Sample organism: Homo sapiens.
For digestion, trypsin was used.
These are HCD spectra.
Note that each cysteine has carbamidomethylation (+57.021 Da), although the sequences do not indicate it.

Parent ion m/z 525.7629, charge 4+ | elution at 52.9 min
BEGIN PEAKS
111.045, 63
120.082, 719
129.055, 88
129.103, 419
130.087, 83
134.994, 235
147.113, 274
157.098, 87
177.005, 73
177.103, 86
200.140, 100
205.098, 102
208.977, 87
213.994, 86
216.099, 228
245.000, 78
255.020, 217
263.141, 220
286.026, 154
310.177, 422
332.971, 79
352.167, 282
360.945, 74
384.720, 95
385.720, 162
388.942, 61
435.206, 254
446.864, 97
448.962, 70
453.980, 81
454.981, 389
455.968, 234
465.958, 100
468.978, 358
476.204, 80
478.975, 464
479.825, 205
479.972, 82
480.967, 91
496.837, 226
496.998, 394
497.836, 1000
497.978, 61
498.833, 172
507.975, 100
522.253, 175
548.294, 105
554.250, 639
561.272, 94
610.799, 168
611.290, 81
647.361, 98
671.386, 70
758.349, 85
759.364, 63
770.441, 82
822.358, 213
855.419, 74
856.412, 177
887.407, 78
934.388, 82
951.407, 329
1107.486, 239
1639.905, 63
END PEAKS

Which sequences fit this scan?
FGFLTVTNLGVENM[+15.9949]NHYK, 99%

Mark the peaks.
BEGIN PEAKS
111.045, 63 ?
120.082, 719 imm. F
129.055, 88 ?
129.103, 419 y1-H2O
130.087, 83 y1-NH3
134.994, 235 ?
147.113, 274 y1
157.098, 87 ?
177.005, 73 ?
177.103, 86 a2
200.140, 100 ?
205.098, 102 b2
208.977, 87 ?
213.994, 86 ?
216.099, 228 ?
245.000, 78 ?
255.020, 217 ?
263.141, 220 ?
286.026, 154 ?
310.177, 422 y2
332.971, 79 ?
352.167, 282 b3
360.945, 74 ?
384.720, 95 ?
385.720, 162 ?
388.942, 61 ?
435.206, 254 ?
446.864, 97 ?
448.962, 70 ?
453.980, 81 ?
454.981, 389 ?
455.968, 234 ?
465.958, 100 ?
468.978, 358 ?
476.204, 80 y7²⁺
478.975, 464 ?
479.825, 205 ?
479.972, 82 ?
480.967, 91 ?
496.837, 226 ?
496.998, 394 ?
497.836, 1000 ?
497.978, 61 ?
498.833, 172 ?
507.975, 100 ?
522.253, 175 y9-CH4SO²⁺
548.294, 105 b5-H2O
554.250, 639 y9²⁺
561.272, 94 ?
610.799, 168 y10²⁺
611.290, 81 ?
647.361, 98 b6-H2O
671.386, 70 ?
758.349, 85 ?
759.364, 63 y13-NH3²⁺
770.441, 82 ?
822.358, 213 y6
855.419, 74 ?
856.412, 177 ?
887.407, 78 y7-CH4SO
934.388, 82 ?
951.407, 329 y7
1107.486, 239 y9
1639.905, 63 ?
END PEAKS

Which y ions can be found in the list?
y1, y2, y6, y7, y9 and y10.

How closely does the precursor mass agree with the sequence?
Calculated m/z: 525.7609; error: +3.7 ppm.

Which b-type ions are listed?
b2 and b3.